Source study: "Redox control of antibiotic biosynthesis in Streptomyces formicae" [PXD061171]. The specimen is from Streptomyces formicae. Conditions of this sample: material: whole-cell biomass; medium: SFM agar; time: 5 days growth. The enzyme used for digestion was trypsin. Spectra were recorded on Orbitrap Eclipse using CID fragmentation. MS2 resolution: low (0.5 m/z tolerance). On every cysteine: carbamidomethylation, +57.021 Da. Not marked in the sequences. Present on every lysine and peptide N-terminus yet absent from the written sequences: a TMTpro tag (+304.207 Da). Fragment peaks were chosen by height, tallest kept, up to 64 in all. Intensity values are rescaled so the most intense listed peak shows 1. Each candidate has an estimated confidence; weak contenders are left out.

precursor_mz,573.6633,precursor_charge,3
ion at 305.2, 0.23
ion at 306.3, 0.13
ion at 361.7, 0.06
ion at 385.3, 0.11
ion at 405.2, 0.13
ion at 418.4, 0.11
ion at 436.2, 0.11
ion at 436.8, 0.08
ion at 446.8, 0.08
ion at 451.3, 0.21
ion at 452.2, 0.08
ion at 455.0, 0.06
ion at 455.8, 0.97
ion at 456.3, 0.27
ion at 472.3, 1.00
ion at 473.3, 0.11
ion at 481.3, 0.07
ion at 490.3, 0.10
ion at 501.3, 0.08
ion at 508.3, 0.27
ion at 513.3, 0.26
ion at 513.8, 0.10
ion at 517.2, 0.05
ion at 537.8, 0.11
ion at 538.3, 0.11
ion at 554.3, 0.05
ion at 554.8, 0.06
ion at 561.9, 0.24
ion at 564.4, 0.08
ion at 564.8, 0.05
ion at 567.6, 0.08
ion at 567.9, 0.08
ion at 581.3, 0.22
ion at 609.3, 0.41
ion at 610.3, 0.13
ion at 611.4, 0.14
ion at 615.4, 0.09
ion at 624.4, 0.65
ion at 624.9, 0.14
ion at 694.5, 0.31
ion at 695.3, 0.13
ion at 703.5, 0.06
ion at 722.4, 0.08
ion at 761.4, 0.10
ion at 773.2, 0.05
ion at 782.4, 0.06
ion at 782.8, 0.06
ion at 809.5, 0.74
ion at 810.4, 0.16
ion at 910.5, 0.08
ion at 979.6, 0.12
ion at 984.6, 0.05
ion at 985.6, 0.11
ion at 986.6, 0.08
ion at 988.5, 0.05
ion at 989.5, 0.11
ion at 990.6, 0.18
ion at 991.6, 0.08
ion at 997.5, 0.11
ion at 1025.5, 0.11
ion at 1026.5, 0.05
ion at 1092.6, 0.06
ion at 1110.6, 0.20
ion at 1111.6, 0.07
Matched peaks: y4 472.3, y5 +H 609.3, y5++ 305.2, y6 +I 722.4, y6++ 361.7, y7++ +S 405.2, y8++ +T 455.8, y9 +N[Deamidated] 1025.5, y9++ 513.3, b1 +L 418.4, b2 +Y 581.3, b3 +L 694.5, b6 +N[Deamidated]TS 997.5, b7 +I 1110.6, b8++ +H 624.4, b11++ +PSI 773.2, b6-H2O 979.6, b6-H2O++ 490.3, b7-H2O 1092.6, b8-H2O++ 615.4, y7 or b4 809.5, precursor-H2O+++ 567.9, y4 isotope 473.3, y5 isotope 610.3, b3 isotope 695.3, y9 isotope 1026.5, b7 isotope 1111.6
Top candidate: LYLN[Deamidated]TSIHPSIR - 70%